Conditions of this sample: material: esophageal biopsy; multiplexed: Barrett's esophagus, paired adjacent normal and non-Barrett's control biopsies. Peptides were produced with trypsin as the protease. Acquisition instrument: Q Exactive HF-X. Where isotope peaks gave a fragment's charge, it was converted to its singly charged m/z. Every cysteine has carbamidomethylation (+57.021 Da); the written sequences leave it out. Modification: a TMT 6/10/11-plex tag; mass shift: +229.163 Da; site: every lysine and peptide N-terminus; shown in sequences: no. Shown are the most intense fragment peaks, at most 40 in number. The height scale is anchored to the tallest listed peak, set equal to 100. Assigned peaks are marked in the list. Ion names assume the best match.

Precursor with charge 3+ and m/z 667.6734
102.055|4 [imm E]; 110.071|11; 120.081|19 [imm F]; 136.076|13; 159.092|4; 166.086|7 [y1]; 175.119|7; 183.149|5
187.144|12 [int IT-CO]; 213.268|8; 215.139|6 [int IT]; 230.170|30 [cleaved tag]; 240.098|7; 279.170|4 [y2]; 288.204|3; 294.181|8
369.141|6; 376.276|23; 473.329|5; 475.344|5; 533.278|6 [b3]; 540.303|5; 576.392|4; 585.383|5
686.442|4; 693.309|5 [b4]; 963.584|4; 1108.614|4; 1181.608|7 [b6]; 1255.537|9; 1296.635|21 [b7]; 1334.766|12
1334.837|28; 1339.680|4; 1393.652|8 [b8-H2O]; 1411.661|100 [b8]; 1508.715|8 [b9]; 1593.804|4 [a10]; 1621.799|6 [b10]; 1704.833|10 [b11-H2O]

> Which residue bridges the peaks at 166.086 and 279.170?
Gap of 113.084 observed, consistent with residue mass 113.084 for leucine or isoleucine (L/I).

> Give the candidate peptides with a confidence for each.
- SSECMKDDPITLF | confident, 99%

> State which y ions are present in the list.
y1 and y2.